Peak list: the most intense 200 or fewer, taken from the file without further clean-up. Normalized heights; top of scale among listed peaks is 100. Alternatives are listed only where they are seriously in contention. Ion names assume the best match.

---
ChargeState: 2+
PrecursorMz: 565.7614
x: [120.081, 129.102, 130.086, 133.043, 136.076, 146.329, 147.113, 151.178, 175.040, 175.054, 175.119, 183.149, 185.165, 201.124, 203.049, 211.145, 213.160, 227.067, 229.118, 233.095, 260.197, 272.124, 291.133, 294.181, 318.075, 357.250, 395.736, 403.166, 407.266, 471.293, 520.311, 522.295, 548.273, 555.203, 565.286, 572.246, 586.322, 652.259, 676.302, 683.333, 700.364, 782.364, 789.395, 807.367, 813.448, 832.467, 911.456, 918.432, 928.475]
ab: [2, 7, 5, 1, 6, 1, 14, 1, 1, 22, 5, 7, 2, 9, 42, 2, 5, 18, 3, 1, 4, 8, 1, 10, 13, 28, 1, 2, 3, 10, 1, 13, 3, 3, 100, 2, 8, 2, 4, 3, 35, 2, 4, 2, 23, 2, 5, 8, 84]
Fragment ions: 147.113 (y1 +K), 260.197 (y2 +I), 357.250 (y3 +P), 471.293 (y4 +N), 586.322 (y5 +D), 700.364 (y6 +N), 813.448 (y7 +I), 928.475 (y8 +D), 203.049 (b1 +[Acetyl]-C[Carbamidomethyl]), 318.075 (b2 +D), 129.102 (y1-H2O), 130.086 (y1-NH3), 683.333 (y6-NH3), 911.456 (y8-NH3), 175.054 (a1), 403.166 (a3), 183.149 (PI-CO internal), 201.124 (DI-CO internal), 211.145 (PI internal), 229.118 (DI internal), 133.043 (C(cam) immonium)
Peptide call: [Acetyl]-C[Carbamidomethyl]DINDNPIK 0.50 / [Acetyl]-C[Carbamidomethyl]DLNDNPIK 0.50

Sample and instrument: Species listed for the study: Spodoptera frugiperda and Trichoplusia ni. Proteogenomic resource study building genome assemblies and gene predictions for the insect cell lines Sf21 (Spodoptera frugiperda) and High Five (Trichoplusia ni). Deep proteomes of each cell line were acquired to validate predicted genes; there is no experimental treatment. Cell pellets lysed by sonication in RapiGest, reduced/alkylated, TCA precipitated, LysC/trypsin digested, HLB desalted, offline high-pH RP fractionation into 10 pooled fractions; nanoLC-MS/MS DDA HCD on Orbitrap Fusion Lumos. For digestion, trypsin was used. Fragments with a clear isotope pattern were recalculated as singly charged ions.